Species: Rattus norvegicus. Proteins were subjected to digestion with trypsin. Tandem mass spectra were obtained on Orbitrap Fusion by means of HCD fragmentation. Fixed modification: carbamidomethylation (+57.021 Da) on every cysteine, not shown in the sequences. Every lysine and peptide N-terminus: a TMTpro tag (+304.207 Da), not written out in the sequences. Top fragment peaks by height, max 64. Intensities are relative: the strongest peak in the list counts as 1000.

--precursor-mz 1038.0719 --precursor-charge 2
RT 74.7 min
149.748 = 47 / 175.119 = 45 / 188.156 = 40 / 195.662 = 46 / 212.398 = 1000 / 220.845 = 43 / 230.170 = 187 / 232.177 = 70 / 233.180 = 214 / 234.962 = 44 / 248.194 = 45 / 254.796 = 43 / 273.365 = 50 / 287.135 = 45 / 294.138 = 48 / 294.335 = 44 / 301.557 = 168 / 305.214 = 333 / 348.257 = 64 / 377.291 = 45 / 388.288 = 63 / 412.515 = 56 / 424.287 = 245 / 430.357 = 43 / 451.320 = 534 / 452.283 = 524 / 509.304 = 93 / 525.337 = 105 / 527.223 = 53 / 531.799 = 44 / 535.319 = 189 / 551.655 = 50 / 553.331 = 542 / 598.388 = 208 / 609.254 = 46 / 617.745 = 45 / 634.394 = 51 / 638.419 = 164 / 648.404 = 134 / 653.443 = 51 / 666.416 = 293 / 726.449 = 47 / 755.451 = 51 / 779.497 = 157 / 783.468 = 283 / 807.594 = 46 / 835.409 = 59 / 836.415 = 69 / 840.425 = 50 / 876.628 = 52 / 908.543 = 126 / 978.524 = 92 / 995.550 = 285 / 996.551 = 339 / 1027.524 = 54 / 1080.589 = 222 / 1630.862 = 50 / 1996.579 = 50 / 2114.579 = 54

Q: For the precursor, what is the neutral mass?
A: 2074.129 Da, calculated as (m/z − 1.00728) × 2.

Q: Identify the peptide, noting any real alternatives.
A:
#1 FTILEGDPDGQFK, confident

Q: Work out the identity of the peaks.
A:
553.33: b2
451.32: y1
452.28: b1
996.55: y6 isotope
305.21: whole tag
666.42: b3
995.55: y6
783.47: y4
424.29: a1
1080.59: b7
598.39: y2
535.32: b2-H2O
638.42: a3
779.50: b4
648.40: b3-H2O
908.54: b5
525.34: a2
978.52: y6-NH3
726.45: y3

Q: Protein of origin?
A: Cadherin-15 (Cdh15, Q75NI5), residues 297 to 309.

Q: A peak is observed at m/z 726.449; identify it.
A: The peak at m/z 726.449 belongs to y3, i.e. the last 3 residues (QFK), charge 1+.

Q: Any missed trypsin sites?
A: It has none.

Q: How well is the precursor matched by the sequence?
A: Compared with the calculated m/z (1038.0689), the error amounts to +2.9 ppm.